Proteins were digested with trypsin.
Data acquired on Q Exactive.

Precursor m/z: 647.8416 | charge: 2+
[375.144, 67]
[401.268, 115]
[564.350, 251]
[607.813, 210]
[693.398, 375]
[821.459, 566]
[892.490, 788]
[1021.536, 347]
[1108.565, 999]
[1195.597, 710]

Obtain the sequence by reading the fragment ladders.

Given a precursor m/z of 647.8416 and a charge of 2+, the neutral mass equals 1293.669 Da.

Beginning at water plus a proton (19.018), read the y ions from the C-terminus:
y? 564.350: +545.332 = an unread stretch
y? 693.398: +129.048 = E
y? 821.459: +128.061 = Q
y? 892.490: +71.031 = A
y? 1021.536: +129.046 = E
y? 1108.565: +87.029 = S
y? 1195.597: +87.032 = S
From the final y ion to the whole peptide (MH+): 99.08 = V

Combined: VSSEAQE[545.332]. These steps give only the mass of each gap.

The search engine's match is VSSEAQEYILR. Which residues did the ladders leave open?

YILR weighs 545.333, for the gap of 545.332.
The peptide's calculated mass is 1293.656 Da.

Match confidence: 90%
Peak identities: {"y9": 1108.565, "y7": 892.490, "y10": 1195.597, "y6": 821.459, "y5": 693.398, "y8": 1021.536, "y4": 564.350}